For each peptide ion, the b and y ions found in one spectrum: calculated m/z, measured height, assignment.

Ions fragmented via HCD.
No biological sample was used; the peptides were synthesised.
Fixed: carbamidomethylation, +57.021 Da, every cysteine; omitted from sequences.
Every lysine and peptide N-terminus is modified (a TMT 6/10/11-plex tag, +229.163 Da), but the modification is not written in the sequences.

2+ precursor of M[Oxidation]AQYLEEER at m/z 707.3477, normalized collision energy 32
175.119	98	y1
304.162	100	y2
377.206	18	b1
433.204	41	y3
448.243	6	b2
562.247	6	y4
576.301	14	b3
739.365	24	b4
838.394	17	y6
852.449	16	b5
966.453	16	y7
981.491	22	b6
1037.490	54	y8
1110.534	28	b7
1239.576	17	b8

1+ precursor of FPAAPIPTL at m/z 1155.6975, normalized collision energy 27
330.202	22	y3
377.239	30	b1
474.291	3	b2
540.339	15	y5
545.328	18	b3
611.376	5	y6
616.366	93	b4
713.418	9	b5
779.466	43	y8
826.502	100	b6
1024.603	8	b8

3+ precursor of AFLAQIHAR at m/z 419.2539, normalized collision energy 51
175.119	32	y1
192.111	5	y3²⁺
246.156	16	y2
301.207	100	b1
383.215	9	y3
448.276	61	b2
496.299	2	y4
561.360	15	b3
632.397	2	b4